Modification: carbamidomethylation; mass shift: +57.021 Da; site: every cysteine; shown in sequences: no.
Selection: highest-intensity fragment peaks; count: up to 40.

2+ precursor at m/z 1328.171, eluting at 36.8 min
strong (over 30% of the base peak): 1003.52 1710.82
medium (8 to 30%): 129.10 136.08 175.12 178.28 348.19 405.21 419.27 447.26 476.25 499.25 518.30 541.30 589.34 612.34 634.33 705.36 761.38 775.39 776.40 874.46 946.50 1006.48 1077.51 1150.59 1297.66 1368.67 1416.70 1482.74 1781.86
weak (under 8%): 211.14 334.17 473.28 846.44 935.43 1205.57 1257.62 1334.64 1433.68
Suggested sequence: LAYVAAGDLAPMNAFFGGLAAQEVMK
Match confidence: 99%
Could also be: nothing close
Elemental formula: C121H187N29O34S2 | Calculated monoisotopic mass: 2654.3237 Da | Intensity explained: 70% | Bond coverage: 15 of 25 | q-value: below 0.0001
Explained peaks: 129.10: y_1-H2O, 136.08: imm Y, 334.17: internal AYV, 348.19: b_3, 405.21: internal AYVA, 419.27: a_4, 447.26: b_4, 518.30: b_5, 589.34: b_6, 634.33: y_5, 705.36: y_6, 761.38: b_8, 776.40: y_7, 874.46: b_9, 946.50: y_9, 1003.52: y_10, 1150.59: y_11, 1297.66: y_12, 1482.74: y_14, 1710.82: y_16, 1781.86: y_17

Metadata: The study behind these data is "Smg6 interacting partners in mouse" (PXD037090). Organism of origin: Mus musculus. The protein sample was treated with trypsin for digestion. Acquisition details: instrument LTQ Orbitrap Elite, fragmentation HCD.